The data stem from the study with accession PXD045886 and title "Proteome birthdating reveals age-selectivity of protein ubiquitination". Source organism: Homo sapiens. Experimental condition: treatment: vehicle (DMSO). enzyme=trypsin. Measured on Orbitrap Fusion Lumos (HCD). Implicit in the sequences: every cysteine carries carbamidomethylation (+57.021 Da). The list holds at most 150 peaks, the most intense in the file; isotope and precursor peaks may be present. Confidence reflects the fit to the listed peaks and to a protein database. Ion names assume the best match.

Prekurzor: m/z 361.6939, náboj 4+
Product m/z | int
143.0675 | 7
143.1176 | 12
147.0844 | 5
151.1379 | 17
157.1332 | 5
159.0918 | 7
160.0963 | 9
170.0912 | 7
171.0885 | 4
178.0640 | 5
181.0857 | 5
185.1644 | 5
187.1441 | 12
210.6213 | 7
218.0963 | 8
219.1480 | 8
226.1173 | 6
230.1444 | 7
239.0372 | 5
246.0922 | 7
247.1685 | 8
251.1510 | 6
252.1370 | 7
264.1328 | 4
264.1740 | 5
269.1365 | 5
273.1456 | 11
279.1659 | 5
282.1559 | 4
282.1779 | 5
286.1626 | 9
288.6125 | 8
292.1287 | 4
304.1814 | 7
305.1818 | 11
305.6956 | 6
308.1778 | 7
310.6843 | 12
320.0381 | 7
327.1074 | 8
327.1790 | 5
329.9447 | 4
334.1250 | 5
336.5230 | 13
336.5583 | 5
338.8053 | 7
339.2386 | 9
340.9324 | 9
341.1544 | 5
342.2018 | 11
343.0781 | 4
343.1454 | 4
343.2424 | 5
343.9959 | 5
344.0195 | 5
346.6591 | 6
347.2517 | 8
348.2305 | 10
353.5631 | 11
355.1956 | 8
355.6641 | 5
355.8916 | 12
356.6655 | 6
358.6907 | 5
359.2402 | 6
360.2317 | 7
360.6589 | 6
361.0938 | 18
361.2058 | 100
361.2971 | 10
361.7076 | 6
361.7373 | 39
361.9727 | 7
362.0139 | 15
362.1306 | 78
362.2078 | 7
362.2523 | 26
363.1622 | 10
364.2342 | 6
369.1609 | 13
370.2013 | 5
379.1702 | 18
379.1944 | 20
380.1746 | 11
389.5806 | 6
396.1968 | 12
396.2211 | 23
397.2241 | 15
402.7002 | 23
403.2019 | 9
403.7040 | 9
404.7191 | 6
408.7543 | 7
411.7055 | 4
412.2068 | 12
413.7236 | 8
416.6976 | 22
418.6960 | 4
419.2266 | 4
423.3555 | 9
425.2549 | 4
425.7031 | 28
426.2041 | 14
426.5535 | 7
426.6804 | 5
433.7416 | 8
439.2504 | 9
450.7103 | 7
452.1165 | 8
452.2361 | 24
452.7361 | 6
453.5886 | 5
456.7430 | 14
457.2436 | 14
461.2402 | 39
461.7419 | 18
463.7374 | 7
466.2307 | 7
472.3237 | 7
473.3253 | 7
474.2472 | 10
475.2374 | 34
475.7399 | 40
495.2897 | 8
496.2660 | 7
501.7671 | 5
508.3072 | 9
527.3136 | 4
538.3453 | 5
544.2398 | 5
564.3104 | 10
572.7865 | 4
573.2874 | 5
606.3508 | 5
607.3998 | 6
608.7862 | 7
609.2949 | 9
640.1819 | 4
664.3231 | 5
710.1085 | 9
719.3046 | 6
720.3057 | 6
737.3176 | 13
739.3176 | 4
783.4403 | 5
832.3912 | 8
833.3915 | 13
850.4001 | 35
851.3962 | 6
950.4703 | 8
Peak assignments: 151.1379 [y1] | 282.1779 [y2] | 396.2211 [y3] | 495.2897 [y4] | 737.3176 [b5] | 369.1609 [b5^2] | 850.4001 [b6] | 425.7031 [b6^2] | 475.2374 [b7^2] | 379.1944 [y3-NH3] | 719.3046 [b5-H2O] | 832.3912 [b6-H2O] | 416.6976 [b6-H2O^2] | 466.2307 [b7-H2O^2] | 572.7865 [b9-H2O^2] | 159.0918 [immonium W] | 426.2041 [b6^2 13C] | 475.7399 [b7^2 13C] | 573.2874 [b9-H2O^2 13C] | 851.3962 [b6 13C]
First choice: EWHHFLVVNMK(+4) [fairly confident]
Molecular formula: C68H94[2H]4N18O15S
Monoisotopic mass: 1442.7431 Da
Explained intensity: 20%
Bonds covered: 6 of 10
Source protein: Phosphatidylethanolamine-binding protein 1 (PEBP1, P30086)
Taxon: Homo sapiens
Measured neutral mass: 1442.746 Da